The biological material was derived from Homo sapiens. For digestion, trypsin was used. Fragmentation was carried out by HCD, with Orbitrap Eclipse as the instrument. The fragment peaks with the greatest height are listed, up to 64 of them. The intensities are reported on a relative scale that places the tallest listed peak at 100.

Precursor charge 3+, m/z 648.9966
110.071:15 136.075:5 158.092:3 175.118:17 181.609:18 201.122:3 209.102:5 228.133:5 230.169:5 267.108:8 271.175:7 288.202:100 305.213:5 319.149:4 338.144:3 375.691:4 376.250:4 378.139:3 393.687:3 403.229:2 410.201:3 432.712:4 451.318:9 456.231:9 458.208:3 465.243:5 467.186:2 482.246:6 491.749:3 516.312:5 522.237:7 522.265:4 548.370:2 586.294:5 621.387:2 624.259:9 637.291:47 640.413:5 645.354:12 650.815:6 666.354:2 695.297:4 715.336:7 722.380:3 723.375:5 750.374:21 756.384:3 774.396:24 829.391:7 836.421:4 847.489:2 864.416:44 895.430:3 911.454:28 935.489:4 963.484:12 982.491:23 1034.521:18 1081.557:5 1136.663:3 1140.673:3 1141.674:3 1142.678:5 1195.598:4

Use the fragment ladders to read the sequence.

With m/z 648.9966 and charge 3+, the precursor has a neutral mass of 1943.968 Da.

y ladder (C-terminus first), start = water + proton (19.018):
y1 175.118: +156.100 = R
y2 288.202: +113.084 = L/I
y3 403.229: +115.027 = D
y4 516.312: +113.083 = L/I
y5 645.354: +129.042 = E
y6 774.396: +129.042 = E
y7 911.454: +137.058 = H
y8 982.491: +71.037 = A
y9 1081.557: +99.066 = V
y10 1195.598: +114.041 = N
The whole peptide (MH+) lies 749.38 above the last y ion, matching a gap, not read here

Beginning at a proton (1.007), read the b ions from the N-terminus:
b1 465.243: +464.236 = C(+57.02) with the terminal +304.21
b2 522.265: +57.022 = G
b3 637.291: +115.026 = D
b4 750.374: +113.083 = L/I
b5 864.416: +114.042 = N
b6 963.484: +99.068 = V
b7 1034.521: +71.037 = A

This spectrum was matched to (tmtpro)-C(cam)GDLNVAHEEIDLR, which has a computed mass of 1943.970 Da. Caveat: nothing in these steps tells L from I.

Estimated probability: 99%
Peak labels:
110.07 → H immonium
158.09 → y1-NH3
175.12 → y1
209.10 → int. AH
228.13 → int. LN
267.11 → int. HE
271.18 → y2-NH3
288.20 → y2
305.21 → tag ion
338.14 → int. AHE
403.23 → y3
456.23 → y7++
465.24 → b1
467.19 → int. AHEE
491.75 → y8++
516.31 → y4
522.27 → b2
586.29 → b8++
637.29 → b3
645.35 → y5
650.82 → b9++
715.34 → b10++
722.38 → a4
750.37 → b4
756.38 → y6-H2O
774.40 → y6
829.39 → b12++
836.42 → a5
864.42 → b5
911.45 → y7
935.49 → a6
963.48 → b6
982.49 → y8
1034.52 → b7
1081.56 → y9
1195.60 → y10